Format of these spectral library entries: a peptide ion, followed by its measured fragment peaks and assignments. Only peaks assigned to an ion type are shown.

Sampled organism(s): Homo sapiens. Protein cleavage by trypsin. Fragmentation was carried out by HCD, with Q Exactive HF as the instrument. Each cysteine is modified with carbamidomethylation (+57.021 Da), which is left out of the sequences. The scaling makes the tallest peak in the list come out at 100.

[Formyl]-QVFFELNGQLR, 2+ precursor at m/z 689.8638
101.07, 14% (Q immonium)
102.06, 16% (E immonium)
120.08, 100% (F immonium)
129.07, 5% (a1)
157.06, 7% (b1)
158.09, 8% (y1-NH3)
175.12, 48% (y1)
186.09, 5% (int GQ)
215.14, 8% (int EL-CO)
228.14, 25% (a2)
238.12, 7% (b2-H2O)
243.14, 6% (int EL)
256.13, 79% (b2)
267.15, 12% (int FF-CO)
277.12, 11% (int FE)
288.20, 15% (y2)
295.14, 8% (int FF)
375.21, 5% (a3)
403.20, 27% (b3)
406.18, 5% (int FFE-H2O)
424.19, 8% (int FFE)
473.29, 16% (y4)
587.33, 31% (y5)
700.42, 33% (y6)
812.42, 9% (y7-NH3)
829.46, 45% (y7)
959.49, 10% (y8-NH3)
976.53, 55% (y8)
1123.61, 27% (y9)
Chance of being right: 90%

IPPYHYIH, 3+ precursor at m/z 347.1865
86.10, 100% (L/I immonium)
110.07, 23% (H immonium)
111.07, 2% (H immonium iso1)
136.08, 8% (Y immonium)
156.08, 37% (y1)
183.15, 3% (a2)
211.15, 2% (b2)
233.13, 8% (int PY-CO)
261.12, 4% (int PY)
269.16, 5% (y2)
285.14, 3% (y4^2)
301.13, 6% (int YH)
309.49, 7% (y7^3)
358.18, 1% (int PPY)
366.68, 3% (y5^2)
398.19, 5% (int PYH)
414.22, 4% (y3-H2O)
415.21, 15% (y6^2)
432.23, 5% (y3)
463.73, 8% (y7^2)
495.24, 4% (int PPYH)
561.25, 4% (int PYHY)
569.28, 6% (y4)
658.30, 5% (int PPYHY)
732.35, 3% (y5)
743.38, 3% (a6)
771.38, 3% (b6)
829.40, 4% (y6)
Chance of being right: 99%